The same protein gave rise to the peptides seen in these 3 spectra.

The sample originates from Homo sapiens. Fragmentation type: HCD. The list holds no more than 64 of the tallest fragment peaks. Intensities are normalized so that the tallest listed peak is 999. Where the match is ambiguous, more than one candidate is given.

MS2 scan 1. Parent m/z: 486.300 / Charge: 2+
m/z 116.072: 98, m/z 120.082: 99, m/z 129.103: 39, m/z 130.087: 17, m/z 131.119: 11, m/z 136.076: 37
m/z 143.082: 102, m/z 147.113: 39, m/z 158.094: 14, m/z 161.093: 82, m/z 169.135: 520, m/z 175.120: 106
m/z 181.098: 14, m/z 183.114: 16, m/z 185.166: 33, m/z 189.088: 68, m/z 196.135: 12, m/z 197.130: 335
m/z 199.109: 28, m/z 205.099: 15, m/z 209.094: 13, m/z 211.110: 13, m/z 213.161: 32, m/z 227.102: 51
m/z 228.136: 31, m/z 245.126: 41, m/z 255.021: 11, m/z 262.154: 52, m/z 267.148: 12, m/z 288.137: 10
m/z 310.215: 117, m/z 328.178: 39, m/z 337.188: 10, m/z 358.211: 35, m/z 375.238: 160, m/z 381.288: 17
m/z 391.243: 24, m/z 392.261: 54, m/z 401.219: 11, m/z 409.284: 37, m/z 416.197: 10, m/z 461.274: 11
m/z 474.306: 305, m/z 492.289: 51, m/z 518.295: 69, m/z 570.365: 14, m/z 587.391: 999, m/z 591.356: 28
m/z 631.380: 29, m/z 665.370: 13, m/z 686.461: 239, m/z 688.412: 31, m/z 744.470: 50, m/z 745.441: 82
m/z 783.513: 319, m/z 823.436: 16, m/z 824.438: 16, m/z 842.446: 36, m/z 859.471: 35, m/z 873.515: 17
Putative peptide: STPVLVLSR, probability 0.99
Fragment matches: y(1)-NH3 = 158.094, a(2) = 161.093, internal-PV-CO = 169.135, y(1) = 175.120, internal-TP-H2O = 181.098, internal-VL-CO = 185.166, b(2) = 189.088, internal-PV = 197.130, internal-TP = 199.109, internal-VL = 213.161, y(2)-NH3 = 245.126, y(2) = 262.154, internal-PVL = 310.215, y(3)-NH3 = 358.211, y(3) = 375.238, y(7)++ = 392.261, internal-PVLV = 409.284, y(4) = 474.306, y(5)-NH3 = 570.365, y(5) = 587.391, y(6) = 686.461, y(7) = 783.513

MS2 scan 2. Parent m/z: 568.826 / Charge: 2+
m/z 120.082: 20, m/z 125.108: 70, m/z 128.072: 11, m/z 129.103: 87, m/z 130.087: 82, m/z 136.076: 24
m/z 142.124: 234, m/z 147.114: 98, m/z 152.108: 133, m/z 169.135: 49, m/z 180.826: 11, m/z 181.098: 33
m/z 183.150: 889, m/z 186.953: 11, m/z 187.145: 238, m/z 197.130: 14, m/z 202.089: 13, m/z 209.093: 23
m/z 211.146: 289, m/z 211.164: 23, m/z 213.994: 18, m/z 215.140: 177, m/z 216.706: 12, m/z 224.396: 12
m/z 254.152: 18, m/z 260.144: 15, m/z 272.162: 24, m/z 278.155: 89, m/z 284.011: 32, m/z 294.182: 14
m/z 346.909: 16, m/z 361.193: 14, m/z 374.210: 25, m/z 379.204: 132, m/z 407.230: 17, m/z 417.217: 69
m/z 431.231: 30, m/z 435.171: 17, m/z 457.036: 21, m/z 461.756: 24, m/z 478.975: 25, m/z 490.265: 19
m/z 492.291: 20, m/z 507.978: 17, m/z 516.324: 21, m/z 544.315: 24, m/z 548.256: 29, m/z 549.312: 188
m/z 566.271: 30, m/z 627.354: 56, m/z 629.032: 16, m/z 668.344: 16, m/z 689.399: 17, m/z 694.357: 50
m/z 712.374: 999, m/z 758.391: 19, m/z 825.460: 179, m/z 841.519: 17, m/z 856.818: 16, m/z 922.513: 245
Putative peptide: LTPIYGLTMK, probability 0.99
Fragment matches: y(1)-H2O = 129.103, y(1)-NH3 = 130.087, Imm-Y = 136.076, y(1) = 147.114, internal-PI-CO = 183.150, a(2) = 187.145, b(2)-H2O = 197.130, internal-PI = 211.146, b(2) = 215.140, internal-GLT-H2O = 254.152, y(2)-H2O = 260.144, internal-GLT = 272.162, y(2) = 278.155, b(3)-H2O = 294.182, y(3)-H2O = 361.193, internal-PIY = 374.210, y(3) = 379.204, internal-PIYG = 431.231, y(8)++ = 461.756, y(4) = 492.291, internal-PIYGL = 544.315, y(5) = 549.312, b(6)-H2O = 627.354, y(6)-H2O = 694.357, y(6) = 712.374, y(7) = 825.460, y(8) = 922.513

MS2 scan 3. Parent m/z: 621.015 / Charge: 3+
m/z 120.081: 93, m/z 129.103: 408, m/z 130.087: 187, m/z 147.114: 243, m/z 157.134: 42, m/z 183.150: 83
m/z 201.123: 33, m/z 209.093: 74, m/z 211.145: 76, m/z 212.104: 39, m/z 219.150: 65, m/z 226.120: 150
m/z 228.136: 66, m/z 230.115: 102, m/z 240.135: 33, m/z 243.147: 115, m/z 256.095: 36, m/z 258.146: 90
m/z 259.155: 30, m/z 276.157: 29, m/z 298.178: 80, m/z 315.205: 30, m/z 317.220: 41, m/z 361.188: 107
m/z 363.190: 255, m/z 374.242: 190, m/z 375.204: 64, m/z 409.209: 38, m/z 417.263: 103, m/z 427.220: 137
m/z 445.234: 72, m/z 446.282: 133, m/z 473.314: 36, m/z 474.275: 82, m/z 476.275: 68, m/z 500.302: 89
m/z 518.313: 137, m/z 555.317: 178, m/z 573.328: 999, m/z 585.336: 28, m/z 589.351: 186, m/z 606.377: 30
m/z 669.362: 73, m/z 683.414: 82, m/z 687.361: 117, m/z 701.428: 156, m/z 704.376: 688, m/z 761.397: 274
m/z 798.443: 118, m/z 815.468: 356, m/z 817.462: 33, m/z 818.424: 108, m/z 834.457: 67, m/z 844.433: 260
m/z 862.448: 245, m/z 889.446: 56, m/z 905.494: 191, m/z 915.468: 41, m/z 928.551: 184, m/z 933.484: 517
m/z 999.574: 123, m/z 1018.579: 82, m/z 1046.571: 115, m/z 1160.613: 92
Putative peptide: RFLTADGTAINKPLSEK, probability 0.99
Fragment matches: Imm-F = 120.081, y(1)-H2O = 129.103, y(1)-NH3 = 130.087, y(1) = 147.114, internal-PL-CO = 183.150, internal-LS = 201.123, internal-PL = 211.145, internal-GTA-H2O = 212.104, internal-IN = 228.136, internal-GTA = 230.115, internal-NK = 243.147, y(2)-H2O = 258.146, y(2) = 276.157, internal-PLS = 298.178, y(3) = 363.190, b(3) = 417.263, internal-PLSE = 427.220, y(4) = 476.275, y(9)++ = 500.302, b(4) = 518.313, y(5)-H2O = 555.317, y(5) = 573.328, b(5) = 589.351, y(6)-H2O = 683.414, y(6) = 701.428, b(6) = 704.376, b(7) = 761.397, y(7)-NH3 = 798.443, y(7) = 815.468, a(8) = 834.457, b(8)-H2O = 844.433, b(8) = 862.448, a(9) = 905.494, b(9)-H2O = 915.468, y(8) = 928.551, b(9) = 933.484, a(10) = 1018.579, b(10) = 1046.571, b(11) = 1160.613

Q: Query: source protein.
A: Cytochrome P450 1A2 (CYP1A2, P05177).

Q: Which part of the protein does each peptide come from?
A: STPVLVLSR (82-90), RFLTADGTAINKPLSEK (431-447), LTPIYGLTMK (491-500).

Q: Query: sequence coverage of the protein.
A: They cover 36 of 516 residues (7%).